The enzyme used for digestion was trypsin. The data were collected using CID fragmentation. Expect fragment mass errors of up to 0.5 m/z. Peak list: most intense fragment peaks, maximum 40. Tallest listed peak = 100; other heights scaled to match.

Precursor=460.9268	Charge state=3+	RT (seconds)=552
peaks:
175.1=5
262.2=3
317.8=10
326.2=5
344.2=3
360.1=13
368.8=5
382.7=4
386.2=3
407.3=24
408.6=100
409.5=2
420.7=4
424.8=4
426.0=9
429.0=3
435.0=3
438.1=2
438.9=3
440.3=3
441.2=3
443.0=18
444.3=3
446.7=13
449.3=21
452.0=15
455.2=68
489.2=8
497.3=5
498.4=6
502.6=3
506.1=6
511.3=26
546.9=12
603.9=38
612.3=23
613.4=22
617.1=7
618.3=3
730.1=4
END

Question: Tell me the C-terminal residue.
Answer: Residue: arginine (R).

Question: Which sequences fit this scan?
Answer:
* [+229.1629]-RHQLQEANR, 0.99

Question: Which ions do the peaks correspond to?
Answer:
| m/z | ion |
|---|---|
| 455.2 | p-H2O³⁺ |
| 603.9 | b(8)²⁺ |
| 511.3 | b(6)²⁺ |
| 446.7 | b(5)²⁺ |
| 360.1 | y(3) |
| 546.9 | b(7)²⁺ |
| 489.2 | y(4) |
| 498.4 | y(8)²⁺ |
| 175.1 | y(1) |
| 326.2 | b(3)²⁺ |
| 382.7 | b(4)²⁺ |
| 262.2 | b(2)²⁺ |
| 386.2 | b(1) |

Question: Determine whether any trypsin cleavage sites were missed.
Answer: Yes; the enzyme missed 1, after R1.

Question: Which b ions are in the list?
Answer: b1, b2, b3, b4, b5, b6, b7 and b8.

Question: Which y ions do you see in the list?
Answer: y1, y3, y4 and y8.